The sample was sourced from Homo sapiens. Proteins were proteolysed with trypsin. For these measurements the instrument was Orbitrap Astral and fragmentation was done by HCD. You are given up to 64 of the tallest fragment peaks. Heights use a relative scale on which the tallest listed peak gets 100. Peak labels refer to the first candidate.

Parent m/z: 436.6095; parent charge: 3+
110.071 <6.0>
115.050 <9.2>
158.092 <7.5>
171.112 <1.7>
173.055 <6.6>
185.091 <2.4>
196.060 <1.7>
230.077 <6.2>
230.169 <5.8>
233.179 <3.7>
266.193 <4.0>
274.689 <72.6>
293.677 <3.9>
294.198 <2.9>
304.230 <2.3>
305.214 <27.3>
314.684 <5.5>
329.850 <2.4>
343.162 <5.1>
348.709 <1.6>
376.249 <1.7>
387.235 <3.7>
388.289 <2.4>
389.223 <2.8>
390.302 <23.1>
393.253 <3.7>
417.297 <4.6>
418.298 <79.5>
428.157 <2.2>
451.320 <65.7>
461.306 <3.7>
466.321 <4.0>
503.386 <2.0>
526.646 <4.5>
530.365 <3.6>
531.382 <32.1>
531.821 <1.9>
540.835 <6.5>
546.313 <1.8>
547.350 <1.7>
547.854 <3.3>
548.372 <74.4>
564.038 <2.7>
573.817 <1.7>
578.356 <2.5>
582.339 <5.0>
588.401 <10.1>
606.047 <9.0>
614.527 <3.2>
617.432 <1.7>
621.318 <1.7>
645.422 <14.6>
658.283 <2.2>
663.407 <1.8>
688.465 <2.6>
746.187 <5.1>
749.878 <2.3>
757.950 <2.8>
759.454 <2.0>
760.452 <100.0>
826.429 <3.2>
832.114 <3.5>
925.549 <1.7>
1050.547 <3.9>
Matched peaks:
760.45 → b5
418.30 → b1
548.37 → y2
274.69 → y2²⁺
451.32 → y1
531.38 → b2
305.21 → whole tag
390.30 → a1
645.42 → b4
588.40 → b3
115.05 → internal GG
173.06 → internal GD
230.08 → internal GGD
343.16 → internal IGGD
530.37 → y2-H2O
389.22 → y5²⁺
503.39 → a2
171.11 → internal IG
617.43 → a4
Candidate peptides: {"[TMTpro]-IIGGDPK[TMTpro]": "firm, 98%"}
Formula: C47[13C]14H104N10[15N]4O16
Monoisotopic mass: 1306.8106 Da
Precursor error: -3.0 ppm
Matched intensity: 78%
Backbone bonds with an ion: 6 of 6
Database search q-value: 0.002
Source protein: WD repeat-containing protein 1 (WDR1, O75083)
Taxon: Homo sapiens
Neutral mass: 1306.807 Da
Order not shown by the fragments: none